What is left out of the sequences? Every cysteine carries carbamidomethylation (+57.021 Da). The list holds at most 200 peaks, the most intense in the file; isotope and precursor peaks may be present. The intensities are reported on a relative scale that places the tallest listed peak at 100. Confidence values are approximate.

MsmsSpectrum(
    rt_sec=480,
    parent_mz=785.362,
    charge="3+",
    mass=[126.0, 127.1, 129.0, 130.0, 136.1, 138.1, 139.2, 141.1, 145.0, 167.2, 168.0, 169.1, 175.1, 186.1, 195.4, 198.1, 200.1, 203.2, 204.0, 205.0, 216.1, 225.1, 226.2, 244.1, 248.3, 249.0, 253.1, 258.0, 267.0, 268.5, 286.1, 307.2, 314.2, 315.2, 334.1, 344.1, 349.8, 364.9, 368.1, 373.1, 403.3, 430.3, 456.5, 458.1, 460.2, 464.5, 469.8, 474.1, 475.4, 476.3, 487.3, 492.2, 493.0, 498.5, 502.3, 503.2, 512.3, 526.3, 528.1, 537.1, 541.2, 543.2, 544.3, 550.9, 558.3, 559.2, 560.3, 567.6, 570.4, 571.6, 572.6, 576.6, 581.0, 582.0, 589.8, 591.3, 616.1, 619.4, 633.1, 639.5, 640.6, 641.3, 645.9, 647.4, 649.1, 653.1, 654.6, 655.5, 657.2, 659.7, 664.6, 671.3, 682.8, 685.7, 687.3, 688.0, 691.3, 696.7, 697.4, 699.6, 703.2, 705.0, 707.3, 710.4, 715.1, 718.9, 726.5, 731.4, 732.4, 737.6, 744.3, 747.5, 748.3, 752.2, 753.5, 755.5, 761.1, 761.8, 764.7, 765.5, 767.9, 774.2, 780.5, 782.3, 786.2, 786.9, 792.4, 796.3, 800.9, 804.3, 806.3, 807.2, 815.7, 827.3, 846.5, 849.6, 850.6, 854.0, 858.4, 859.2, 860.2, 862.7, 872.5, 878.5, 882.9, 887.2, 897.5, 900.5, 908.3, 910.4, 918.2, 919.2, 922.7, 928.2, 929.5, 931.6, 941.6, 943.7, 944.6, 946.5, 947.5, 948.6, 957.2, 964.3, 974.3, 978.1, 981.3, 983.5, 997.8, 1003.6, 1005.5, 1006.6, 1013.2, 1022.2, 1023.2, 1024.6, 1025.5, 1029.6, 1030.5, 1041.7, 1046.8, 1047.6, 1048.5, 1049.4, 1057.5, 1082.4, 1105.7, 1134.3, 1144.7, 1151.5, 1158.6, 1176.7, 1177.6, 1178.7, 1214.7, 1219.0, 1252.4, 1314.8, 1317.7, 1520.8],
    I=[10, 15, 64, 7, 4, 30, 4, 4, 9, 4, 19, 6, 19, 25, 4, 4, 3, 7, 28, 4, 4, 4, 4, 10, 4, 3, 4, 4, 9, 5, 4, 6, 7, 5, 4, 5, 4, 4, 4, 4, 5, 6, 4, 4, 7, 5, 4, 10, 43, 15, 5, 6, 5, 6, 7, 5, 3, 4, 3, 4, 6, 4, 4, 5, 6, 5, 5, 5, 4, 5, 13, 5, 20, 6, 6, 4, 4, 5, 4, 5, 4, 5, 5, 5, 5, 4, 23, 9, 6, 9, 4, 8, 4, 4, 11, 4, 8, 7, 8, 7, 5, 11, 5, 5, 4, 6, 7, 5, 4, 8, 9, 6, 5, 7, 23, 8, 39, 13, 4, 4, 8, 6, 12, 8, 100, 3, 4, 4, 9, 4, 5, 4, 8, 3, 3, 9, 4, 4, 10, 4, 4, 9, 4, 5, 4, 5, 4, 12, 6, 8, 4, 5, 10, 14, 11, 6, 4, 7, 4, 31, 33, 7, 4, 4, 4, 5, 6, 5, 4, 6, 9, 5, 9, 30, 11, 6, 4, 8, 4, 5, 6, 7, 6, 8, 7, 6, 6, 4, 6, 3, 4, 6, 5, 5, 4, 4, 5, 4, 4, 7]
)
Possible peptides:
1) KEEDSHTTLHETPTTGN[Deamidated]HYR (prob. 0.90)
Chemical formula: C98H148N30O38; Theoretical neutral mass: 2353.0571 Da; Bond coverage: 11 of 19; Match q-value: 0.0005; Protein: Phospholipid phosphatase 1 (PLPP1, P60588); Residues: 261-280; Observed mass: 2353.064 Da
Marked peaks: 136.1 = imm Y, 175.1 = y1, 258.0 = b2, 474.1 = y8(2+) or a4, 475.4 = y3, 476.3 = y3 M+1, 502.3 = b4, 581.0 = b10-H2O(2+), 589.8 = b10(2+), 647.4 = y5, 654.6 = b11(2+), 705.0 = b12(2+) or y12-H2O(2+), 726.5 = b6, 753.5 = b13(2+), 827.3 = b7, 849.6 = y7, 850.6 = y7 M+1, 910.4 = b8-H2O, 929.5 = y8-NH3, 946.5 = y8, 1047.6 = y9, 1176.7 = y10, 1177.6 = y10 M+1, 1178.7 = b10

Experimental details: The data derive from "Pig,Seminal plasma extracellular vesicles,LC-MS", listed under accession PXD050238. Sample source (organism): Sus scrofa domesticus. The sample: strain: Yorkshire; material: seminal plasma extracellular vesicles; extract: ultracentrifugation-isolated vesicles, urea lysis, FASP trypsin digest. For digestion, trypsin was used. Fragmentation was carried out by HCD, with Orbitrap Fusion as the instrument. Fragment tolerance: 0.5 m/z.